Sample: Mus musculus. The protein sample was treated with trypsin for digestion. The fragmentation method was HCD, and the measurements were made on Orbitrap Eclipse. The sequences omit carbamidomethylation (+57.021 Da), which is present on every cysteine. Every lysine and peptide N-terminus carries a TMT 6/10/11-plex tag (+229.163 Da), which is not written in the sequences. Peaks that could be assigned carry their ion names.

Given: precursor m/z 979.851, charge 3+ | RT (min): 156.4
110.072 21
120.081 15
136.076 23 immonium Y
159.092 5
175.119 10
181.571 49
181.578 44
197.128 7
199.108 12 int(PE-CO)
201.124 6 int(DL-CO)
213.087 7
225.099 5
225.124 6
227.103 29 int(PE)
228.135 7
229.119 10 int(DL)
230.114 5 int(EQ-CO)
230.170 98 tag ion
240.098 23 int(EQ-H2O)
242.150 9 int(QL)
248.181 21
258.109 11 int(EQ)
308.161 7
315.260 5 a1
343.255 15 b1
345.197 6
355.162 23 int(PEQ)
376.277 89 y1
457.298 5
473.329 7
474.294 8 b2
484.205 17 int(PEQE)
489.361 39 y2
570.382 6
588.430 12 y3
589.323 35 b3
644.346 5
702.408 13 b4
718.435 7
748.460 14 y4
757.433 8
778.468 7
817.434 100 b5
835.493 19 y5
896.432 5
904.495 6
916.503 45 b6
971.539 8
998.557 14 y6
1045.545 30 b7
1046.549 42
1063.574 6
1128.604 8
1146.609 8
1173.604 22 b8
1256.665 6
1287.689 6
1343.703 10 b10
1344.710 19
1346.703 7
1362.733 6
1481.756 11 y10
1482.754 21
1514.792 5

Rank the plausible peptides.
* LMDLDVEQLGIPEQEYSCVIK (prob. 0.99)

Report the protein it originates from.
Proliferating cell nuclear antigen (Pcna, P17918), residues 118 to 138.